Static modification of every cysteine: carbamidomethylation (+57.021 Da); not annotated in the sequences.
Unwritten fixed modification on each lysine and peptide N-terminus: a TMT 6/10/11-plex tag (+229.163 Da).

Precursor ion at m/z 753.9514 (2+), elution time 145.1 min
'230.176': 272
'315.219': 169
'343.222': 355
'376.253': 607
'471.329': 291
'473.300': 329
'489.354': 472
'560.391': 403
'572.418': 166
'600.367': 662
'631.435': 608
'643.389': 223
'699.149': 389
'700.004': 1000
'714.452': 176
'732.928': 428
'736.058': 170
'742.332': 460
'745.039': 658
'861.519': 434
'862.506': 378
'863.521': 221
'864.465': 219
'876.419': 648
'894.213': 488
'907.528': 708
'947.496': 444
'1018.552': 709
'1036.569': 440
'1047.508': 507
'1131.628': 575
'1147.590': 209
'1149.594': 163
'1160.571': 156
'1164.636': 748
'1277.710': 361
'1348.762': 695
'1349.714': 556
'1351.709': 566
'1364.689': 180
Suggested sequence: IQEFEAALK
Est. probability: 0.50
Could also be: LQEFEAAIK, probability 0.50
Neutral mass: 1505.888 Da
Annotated peaks for the leading candidate: y8 at 1164.636, b7 at 1018.552, y6 at 907.528, b3 at 600.367, y4 at 631.435, b8 at 1131.628, y2 at 489.354, b6 at 947.496, y7 at 1036.569, y3 at 560.391, b2 at 471.329, y8-NH3 at 1147.590

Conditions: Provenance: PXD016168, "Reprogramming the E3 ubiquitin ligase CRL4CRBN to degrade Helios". Taxon: Homo sapiens. Conditions of this sample: run type: fraction series; strain: Jurkat; material: cells; health: T-cell acute lymphoblastic leukemia cell line; time: 4 hours; tmt channels: vehicle (DMSO) x3, ALV1 1 µM, ALV2 1 µM; fraction: 1. The proteins were cleaved with trypsin. Tandem mass spectra were obtained on Orbitrap Fusion Lumos by means of CID fragmentation.